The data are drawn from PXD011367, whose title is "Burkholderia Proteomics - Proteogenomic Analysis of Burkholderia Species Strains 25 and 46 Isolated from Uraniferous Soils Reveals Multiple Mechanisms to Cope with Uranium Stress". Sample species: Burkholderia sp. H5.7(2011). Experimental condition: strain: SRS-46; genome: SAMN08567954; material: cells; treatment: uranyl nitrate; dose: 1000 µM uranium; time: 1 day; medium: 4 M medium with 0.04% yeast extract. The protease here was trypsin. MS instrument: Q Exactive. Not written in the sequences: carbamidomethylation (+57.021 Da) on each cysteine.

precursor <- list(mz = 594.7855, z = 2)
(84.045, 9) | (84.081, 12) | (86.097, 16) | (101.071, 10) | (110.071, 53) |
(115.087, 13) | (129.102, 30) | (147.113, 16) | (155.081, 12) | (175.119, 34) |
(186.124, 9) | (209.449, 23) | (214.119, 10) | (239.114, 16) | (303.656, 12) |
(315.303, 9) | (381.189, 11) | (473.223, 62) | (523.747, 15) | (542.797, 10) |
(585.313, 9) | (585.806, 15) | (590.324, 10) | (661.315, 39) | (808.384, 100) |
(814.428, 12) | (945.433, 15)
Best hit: AATHFEEIDR (very high, 99%)
Elemental formula: C51H77N15O18
Calculated monoisotopic mass: 1187.5571 Da
Bond coverage: 5 of 9
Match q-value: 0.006
Precursor neutral mass: 1187.556 Da
Residues whose order the peaks leave open: E6-D9
Fragment ions:
(84.045, 9) (imm(E-H2O)) | (84.081, 12) (?) | (86.097, 16) (imm(L/I)) | (101.071, 10) (?) | (110.071, 53) (imm(H)) |
(115.087, 13) (a2) | (129.102, 30) (?) | (147.113, 16) (?) | (155.081, 12) (?) | (175.119, 34) (y1) |
(186.124, 9) (?) | (209.449, 23) (?) | (214.119, 10) (?) | (239.114, 16) (int. TH) | (303.656, 12) (?) |
(315.303, 9) (?) | (381.189, 11) (b4) | (473.223, 62) (y7++) | (523.747, 15) (y8++) | (542.797, 10) (?) |
(585.313, 9) (?) | (585.806, 15) (?) | (590.324, 10) (?) | (661.315, 39) (y5) | (808.384, 100) (y6) |
(814.428, 12) (?) | (945.433, 15) (y7)